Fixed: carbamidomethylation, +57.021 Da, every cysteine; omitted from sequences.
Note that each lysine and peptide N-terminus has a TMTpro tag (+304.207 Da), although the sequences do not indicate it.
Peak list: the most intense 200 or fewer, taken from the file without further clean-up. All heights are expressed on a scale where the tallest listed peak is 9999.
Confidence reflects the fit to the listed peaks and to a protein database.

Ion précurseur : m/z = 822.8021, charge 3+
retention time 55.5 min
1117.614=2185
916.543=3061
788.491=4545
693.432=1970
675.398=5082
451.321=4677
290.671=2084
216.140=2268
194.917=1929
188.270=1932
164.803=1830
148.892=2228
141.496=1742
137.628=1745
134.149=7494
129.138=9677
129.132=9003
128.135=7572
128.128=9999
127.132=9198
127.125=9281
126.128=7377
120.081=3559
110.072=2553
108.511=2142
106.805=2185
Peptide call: EQLLQSNPVLEAFGNAK 0.90
Molecular formula: C98[13C]14H182N24[15N]4O33; Calculated mass: 2465.3775 Da; Cleavages seen: 6 of 16; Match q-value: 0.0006; Order taken from the database: E1-L3, S6-N7, P8-F13, G14-A16
Peak assignments: 451.321: y1 | 693.432: y4 | 675.398: b3 | 788.491: b4 | 916.543: b5 | 1117.614: b7 | 120.081: imm(F) | 126.128: reporter | 127.125: reporter | 127.132: reporter | 128.128: reporter | 128.135: reporter | 129.132: reporter | 129.138: reporter | 134.149: reporter

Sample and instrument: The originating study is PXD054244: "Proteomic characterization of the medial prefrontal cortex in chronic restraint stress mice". Material from Mus musculus was analysed. The sample: material: medial prefrontal cortex. Proteins were proteolysed with trypsin. MS instrument: Orbitrap Fusion Lumos.